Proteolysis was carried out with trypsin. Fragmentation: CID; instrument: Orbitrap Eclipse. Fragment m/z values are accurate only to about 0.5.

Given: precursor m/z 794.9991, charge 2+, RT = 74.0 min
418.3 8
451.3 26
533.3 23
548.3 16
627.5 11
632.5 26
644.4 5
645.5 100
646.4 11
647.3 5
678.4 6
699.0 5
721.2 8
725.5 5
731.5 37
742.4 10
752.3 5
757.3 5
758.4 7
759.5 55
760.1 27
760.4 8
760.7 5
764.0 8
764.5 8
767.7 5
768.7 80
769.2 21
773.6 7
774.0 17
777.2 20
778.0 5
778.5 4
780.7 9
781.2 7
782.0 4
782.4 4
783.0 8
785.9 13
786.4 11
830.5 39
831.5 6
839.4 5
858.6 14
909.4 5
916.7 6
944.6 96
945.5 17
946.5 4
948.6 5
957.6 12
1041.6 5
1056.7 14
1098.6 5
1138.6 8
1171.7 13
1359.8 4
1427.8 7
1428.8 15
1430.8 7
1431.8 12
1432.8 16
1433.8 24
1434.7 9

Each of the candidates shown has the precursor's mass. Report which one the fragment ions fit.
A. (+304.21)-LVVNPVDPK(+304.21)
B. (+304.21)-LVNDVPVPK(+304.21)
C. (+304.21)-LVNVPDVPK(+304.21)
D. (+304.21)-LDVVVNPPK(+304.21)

The answer is D.

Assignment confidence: very high
Peak identities: y3 (645.5) | b6 (944.6) | y4 (759.5) | b5 (830.5) | b4 (731.5) | y1 (451.3) | b3 (632.5) | b2 (533.3) | b6+i (945.5) | y2 (548.3) | y5 (858.6) | y7 (1056.7) | y8 (1171.7) | precursor-H2O^2 (785.9) | y6 (957.6) | y3-H2O (627.5) | y3+i (646.4) | y4-NH3 (742.4) | b1 (418.3) | b8 (1138.6) | a6 (916.7) | b5+i (831.5) | b7 (1041.6)